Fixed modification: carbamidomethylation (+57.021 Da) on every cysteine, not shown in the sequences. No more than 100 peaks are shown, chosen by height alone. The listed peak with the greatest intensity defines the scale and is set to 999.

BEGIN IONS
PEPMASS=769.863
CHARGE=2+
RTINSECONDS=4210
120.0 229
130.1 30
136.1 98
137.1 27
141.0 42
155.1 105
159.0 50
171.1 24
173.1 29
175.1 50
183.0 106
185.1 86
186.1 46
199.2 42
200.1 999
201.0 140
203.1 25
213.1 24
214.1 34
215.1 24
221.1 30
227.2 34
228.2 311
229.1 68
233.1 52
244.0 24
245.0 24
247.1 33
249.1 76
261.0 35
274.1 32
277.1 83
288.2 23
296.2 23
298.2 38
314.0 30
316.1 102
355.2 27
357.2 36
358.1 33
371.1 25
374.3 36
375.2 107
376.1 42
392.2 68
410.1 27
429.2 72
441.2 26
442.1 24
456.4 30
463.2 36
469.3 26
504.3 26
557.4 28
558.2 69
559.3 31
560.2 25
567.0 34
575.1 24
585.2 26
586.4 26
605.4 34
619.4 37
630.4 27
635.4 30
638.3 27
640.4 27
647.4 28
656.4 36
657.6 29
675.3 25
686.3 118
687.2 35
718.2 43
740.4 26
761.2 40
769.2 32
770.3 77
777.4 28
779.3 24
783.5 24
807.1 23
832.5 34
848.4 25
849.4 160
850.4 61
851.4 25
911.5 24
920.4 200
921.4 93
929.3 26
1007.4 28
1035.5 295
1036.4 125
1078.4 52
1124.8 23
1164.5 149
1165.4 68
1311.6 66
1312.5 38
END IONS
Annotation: y1 at 185.1, y2 at 316.1, y3 at 429.2, y4 at 558.2, y5 at 686.3, y6 at 849.4, y7 at 920.4, y8 at 1035.5, y9 at 1164.5, y10 at 1311.6, b2 at 228.2, b3 at 375.2, b4 at 504.3, b5 at 619.4, y2-18 at 298.2, b3-18 at 357.2, a2 at 200.1, immonium F at 120.0, immonium Y at 136.1, y4+i at 559.3, y5+i at 687.2, y6+i at 850.4, y7+i at 921.4, y8+i at 1036.4, y9+i at 1165.4, y10+i at 1312.5
Proposed sequence: NIFEDAYQEIMR(+10.01)
Reliability: firm
Modifications: a heavy SILAC label on R12; Calculated monoisotopic mass: 1537.7110 Da; Cleavages seen: 10 of 11; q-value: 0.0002; Source protein: E3 ubiquitin-protein ligase RSP5 (RSP5, P39940); Location: 463-474; Organism: Saccharomyces cerevisiae; Precursor neutral mass: 1537.711 Da; Order not shown by the fragments: N1-I2

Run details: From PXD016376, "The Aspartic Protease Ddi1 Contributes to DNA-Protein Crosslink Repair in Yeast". The sample material stems from Saccharomyces cerevisiae. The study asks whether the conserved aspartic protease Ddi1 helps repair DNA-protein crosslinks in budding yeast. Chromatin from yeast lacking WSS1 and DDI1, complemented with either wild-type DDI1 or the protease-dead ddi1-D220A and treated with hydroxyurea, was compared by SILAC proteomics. Sample conditions: material: chromatin fraction. Enzyme used for proteolysis: trypsin. These are HCD spectra acquired on Orbitrap Fusion. Fragment tolerance: 0.5 m/z.